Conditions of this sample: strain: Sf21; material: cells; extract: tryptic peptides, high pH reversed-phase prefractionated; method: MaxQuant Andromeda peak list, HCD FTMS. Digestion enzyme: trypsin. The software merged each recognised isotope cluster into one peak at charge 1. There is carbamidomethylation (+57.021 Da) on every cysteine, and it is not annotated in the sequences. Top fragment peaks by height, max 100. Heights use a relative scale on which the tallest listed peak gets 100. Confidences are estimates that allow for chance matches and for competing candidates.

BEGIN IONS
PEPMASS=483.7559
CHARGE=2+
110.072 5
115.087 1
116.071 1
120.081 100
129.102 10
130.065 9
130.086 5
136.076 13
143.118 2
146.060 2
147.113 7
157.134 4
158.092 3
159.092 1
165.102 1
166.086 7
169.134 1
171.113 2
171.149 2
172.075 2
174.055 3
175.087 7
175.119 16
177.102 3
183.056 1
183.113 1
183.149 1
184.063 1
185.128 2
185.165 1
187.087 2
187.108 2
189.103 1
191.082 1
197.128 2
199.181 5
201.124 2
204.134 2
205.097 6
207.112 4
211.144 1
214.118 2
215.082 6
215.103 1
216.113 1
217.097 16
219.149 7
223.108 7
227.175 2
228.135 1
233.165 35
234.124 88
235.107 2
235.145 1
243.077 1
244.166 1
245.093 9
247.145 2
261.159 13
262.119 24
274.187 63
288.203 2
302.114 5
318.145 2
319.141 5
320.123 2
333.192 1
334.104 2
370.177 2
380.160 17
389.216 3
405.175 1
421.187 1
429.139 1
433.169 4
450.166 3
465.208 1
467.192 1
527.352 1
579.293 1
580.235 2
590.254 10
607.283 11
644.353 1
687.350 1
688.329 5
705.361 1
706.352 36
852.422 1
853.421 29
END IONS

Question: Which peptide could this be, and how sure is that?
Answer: IFVW(diox)DVR, probability 90%

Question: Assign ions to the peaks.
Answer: y1 at 175.12; y2 at 274.19; y3 at 389.22; y4 at 607.28; y5 at 706.35; y6 at 853.42; b2 at 261.16; y1-NH3 at 158.09; y4-NH3 at 590.25; a2 at 233.17; DV-CO internal at 187.11; DV internal at 215.10; FV-CO internal at 219.15; FV internal at 247.15; VW(diox) internal at 318.15; W(diox)D internal at 334.10; VW(diox)D internal at 433.17; immonium F at 120.08; immonium W at 159.09

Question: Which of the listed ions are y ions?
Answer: y1, y2, y3, y4, y5 and y6.

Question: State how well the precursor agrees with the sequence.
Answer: The calculated m/z is 483.7558, so the error is +0.2 ppm.